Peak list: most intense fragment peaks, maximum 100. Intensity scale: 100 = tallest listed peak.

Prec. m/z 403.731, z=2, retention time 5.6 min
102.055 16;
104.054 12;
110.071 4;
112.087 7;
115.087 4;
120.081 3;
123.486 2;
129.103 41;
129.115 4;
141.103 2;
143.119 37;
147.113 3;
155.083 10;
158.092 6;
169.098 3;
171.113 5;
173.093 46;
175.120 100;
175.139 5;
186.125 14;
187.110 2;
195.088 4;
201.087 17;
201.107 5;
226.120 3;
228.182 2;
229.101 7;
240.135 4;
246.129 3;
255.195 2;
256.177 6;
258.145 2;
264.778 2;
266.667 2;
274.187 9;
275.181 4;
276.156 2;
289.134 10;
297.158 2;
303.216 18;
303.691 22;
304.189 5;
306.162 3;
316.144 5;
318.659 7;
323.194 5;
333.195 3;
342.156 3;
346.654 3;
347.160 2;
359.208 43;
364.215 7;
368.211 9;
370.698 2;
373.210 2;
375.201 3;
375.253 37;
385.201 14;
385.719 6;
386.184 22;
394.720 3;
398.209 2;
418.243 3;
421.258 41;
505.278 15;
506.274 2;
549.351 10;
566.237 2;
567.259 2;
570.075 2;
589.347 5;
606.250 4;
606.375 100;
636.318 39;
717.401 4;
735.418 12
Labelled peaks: 175.120 (y1), 274.187 (y2), 421.258 (y3), 549.351 (y4), 275.181 (y4²⁺), 606.375 (y5), 303.691 (y5²⁺), 735.418 (y6), 368.211 (y6²⁺), 201.087 (b2), 158.092 (y1-NH3), 256.177 (y2-H2O), 266.667 (y4-NH3²⁺), 589.347 (y5-NH3), 717.401 (y6-H2O), 359.208 (y6-H2O²⁺), 173.093 (a2), 186.125 (int GK), 333.195 (int GKF), 102.055 (immonium E), 112.087 (immonium R-NH3), 120.081 (immonium F), 129.115 (immonium R)
First choice: AEGKFVR (confidence 99%)
PTMs: none
Share of listed intensity explained: 55%
Backbone bonds with an ion: 6 of 6
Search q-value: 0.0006
Protein: Elongation factor G (fusA, A0A8S0W1Y7)
Observed mass: 805.447 Da

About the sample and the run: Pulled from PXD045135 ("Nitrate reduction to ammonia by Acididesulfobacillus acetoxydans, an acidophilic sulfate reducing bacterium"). Origin (species): Acididesulfobacillus acetoxydans. The sample: strain: DSM 29876; material: cells; medium: anoxic basal medium with glycerol and yeast extract; time: mid-exponential phase; treatment: sulfate as electron acceptor (20 mM sulfate). The digest was prepared with trypsin. The peptide ions were fragmented by HCD; the mass spectrometer was Orbitrap Exploris 480.